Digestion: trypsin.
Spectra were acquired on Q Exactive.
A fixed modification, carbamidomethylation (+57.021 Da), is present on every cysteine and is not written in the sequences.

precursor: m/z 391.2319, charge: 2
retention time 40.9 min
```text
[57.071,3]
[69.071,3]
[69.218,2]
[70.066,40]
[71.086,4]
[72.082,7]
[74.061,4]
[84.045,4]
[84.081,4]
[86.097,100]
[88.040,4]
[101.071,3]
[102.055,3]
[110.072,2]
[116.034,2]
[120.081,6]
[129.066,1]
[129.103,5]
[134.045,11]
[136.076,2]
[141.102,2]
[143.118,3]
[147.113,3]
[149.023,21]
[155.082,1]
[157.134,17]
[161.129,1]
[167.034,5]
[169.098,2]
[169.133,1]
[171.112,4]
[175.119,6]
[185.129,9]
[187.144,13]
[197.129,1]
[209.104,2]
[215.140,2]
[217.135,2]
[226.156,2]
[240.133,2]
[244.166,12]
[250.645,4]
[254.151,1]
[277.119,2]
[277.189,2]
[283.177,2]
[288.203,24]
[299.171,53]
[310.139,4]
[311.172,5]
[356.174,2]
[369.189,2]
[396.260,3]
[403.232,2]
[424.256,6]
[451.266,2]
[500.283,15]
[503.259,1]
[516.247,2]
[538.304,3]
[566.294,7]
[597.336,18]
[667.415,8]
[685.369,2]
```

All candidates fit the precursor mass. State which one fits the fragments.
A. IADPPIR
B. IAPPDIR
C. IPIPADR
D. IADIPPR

B, peptide IAPPDIR. b and y ions that find a matching peak: 5 for A, 8 for B, 1 for C and 4 for D.

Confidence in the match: highly likely
Peak annotations: 70.066: immonium P | 86.097: immonium L/I | 88.040: immonium D | 141.102: int AP-CO | 157.134: a2 | 169.098: int AP | 175.119: y1 | 185.129: b2 | 250.645: y4^2 | 288.203: y2 | 299.171: y5^2 | 310.139: int PPD | 403.232: y3 | 500.283: y4 | 597.336: y5